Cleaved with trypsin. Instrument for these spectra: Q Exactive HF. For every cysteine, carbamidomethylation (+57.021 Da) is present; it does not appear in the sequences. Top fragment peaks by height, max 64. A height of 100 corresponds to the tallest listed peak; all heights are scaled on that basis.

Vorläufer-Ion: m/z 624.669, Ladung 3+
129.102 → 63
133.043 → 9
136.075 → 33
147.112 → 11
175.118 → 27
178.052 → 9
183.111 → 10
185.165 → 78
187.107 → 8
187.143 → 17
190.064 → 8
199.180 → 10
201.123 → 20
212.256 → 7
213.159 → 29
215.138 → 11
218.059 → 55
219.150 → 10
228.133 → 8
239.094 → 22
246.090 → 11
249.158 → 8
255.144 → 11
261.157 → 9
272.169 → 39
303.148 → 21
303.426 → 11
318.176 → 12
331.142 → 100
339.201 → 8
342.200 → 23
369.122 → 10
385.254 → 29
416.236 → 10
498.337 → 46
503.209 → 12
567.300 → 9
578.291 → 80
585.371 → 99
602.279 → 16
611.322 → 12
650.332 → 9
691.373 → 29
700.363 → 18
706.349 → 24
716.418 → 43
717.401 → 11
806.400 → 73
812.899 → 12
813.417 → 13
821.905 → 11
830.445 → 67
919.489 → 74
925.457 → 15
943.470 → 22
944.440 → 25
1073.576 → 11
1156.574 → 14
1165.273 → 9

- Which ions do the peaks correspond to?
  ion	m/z
y1	175.12
a2	185.17
b2	213.16
y2-NH3	255.14
y2	272.17
b3	342.20
y3	385.25
y4	498.34
y5	585.37
y6	716.42
y7-NH3	813.42
y15-NH3++	821.91
y7	830.45
b9-H2O	925.46
b9	943.47
y10	1073.58
b11	1156.57

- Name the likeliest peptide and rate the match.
  VIEVKDDGSVNMSLLPR
Match confidence: firm, 99%

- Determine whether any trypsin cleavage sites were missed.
  It contains 1, located after K5.

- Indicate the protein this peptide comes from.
  RNA-binding protein (BATR1942_03150, A0ABM5LUR0), residues 197 to 213.